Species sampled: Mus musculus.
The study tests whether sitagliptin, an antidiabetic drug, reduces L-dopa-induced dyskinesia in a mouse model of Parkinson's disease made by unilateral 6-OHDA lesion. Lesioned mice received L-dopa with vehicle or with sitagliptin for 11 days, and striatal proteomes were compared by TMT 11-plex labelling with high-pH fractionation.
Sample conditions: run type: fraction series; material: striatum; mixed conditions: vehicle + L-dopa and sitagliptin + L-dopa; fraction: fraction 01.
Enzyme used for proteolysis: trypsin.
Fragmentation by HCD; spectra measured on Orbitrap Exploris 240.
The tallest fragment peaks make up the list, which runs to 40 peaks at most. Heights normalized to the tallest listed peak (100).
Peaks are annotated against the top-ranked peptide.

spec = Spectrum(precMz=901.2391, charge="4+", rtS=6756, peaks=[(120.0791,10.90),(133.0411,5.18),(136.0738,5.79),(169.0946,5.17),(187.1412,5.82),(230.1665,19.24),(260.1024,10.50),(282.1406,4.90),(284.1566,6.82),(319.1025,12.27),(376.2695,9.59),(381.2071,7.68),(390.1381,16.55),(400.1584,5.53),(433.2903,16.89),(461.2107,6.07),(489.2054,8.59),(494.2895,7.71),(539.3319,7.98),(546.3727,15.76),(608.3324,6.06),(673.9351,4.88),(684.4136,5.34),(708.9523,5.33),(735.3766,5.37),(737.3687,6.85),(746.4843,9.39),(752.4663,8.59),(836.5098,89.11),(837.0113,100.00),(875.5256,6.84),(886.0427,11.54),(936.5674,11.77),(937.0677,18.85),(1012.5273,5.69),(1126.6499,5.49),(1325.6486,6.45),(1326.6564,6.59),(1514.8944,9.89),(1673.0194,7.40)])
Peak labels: y12++ 13C = 837.0113, y12++ = 836.5098, intact tag = 230.1665, y14++ 13C = 937.0677, y2 = 433.2903, int. C(+57.02)SAA = 390.1381, y3 = 546.3727, int. C(+57.02)SA = 319.1025, y14++ = 936.5674, y13++ = 886.0427, imm(F) = 120.0791, b2 = 260.1024, y1 = 376.2695, y5 = 746.4843, y10++ = 752.4663, b5 = 489.2054, int. PPSVL = 494.2895, int. PPSV = 381.2071, y6 = 875.5256, int. PSV = 284.1566, a5 = 461.2107, int. PPSVLN = 608.3324, b4-H2O = 400.1584, int. PASAK(+229.16) = 684.4136, y9++ = 708.9523, imm(C(cam)) = 133.0411, int. AP = 169.0946, int. PPS = 282.1406
Potential peptides:
#1 VC(+57.02)SAAPPSVLNETGFSLTVPASAK(+229.16)LESLLGK(+229.16), very likely, 90%
Modified residues: carbamidomethylation on C2, a TMT 6/10/11-plex tag on K24 and a TMT 6/10/11-plex tag on K31; Elemental formula: C155[13C]8H271N37[15N]2O49S; Monoisotopic mass: 3600.9843 Da; Precursor mass error: -15.8 ppm; Share of listed intensity explained: 85%; Protein match: Reticulon-3 (Rtn3, Q9ES97); Protein positions: 558-588; Species: Mus musculus; Residues the ladder does not order: V1-C2, S3-A5, P6-L17, P20-A21, A23-L25, S27-L28